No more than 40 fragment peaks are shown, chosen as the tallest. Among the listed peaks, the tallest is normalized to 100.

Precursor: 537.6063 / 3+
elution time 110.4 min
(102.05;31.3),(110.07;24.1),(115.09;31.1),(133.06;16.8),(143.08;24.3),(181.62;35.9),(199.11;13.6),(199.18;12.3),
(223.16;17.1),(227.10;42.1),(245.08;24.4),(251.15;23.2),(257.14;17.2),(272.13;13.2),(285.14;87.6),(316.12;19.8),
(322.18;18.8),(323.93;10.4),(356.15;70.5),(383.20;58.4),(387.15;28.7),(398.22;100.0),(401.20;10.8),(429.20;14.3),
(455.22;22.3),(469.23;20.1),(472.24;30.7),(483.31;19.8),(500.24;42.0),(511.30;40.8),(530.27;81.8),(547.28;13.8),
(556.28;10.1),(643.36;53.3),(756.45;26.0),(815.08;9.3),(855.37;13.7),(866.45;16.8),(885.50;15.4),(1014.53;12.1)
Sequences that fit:
1. AAEDLPEELIFHIN [99%]
Molecular formula: C73H111N17O24 | Mass error: -1.1 ppm | Intensity explained: 90% | Backbone bonds with an ion: 11 of 13 | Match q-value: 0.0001 | Measured neutral mass: 1609.797 Da | Peptide ends: one end was not made by the enzyme
Assigned peaks: {"398.22": "int(IFH)", "285.14": "int(FH)", "530.27": "y4+", "356.15": "int(PEE)", "383.20": "y3+", "643.36": "y5+", "227.10": "int(PE)", "500.24": "b5+", "511.30": "int(LIFH)", "102.05": "immonium E", "115.09": "a2+", "472.24": "a5+", "387.15": "b4+", "756.45": "y6+", "245.08": "int(ED)", "143.08": "b2+", "110.07": "immonium H", "251.15": "int(HI)", "455.22": "int(EDLP)", "469.23": "int(LPEE)", "316.12": "int(AED)", "322.18": "y5++", "257.14": "int(FH-CO)", "223.16": "int(HI-CO)", "133.06": "y1+", "885.50": "y7+", "429.20": "int(AEDL)", "547.28": "y9-H2O++", "855.37": "b8+", "199.11": "int(PE-CO)", "272.13": "b3+", "1014.53": "y8+", "556.28": "y9++"}

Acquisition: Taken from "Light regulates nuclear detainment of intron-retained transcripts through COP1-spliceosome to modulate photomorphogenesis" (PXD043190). Species of origin: Arabidopsis thaliana. Recorded for this sample: genotype: DCS1 overexpression (YFP tag); treatment: immunoprecipitation bait DCS1 (YFP tag). Digestion enzyme: trypsin. These are HCD spectra acquired on Orbitrap Fusion.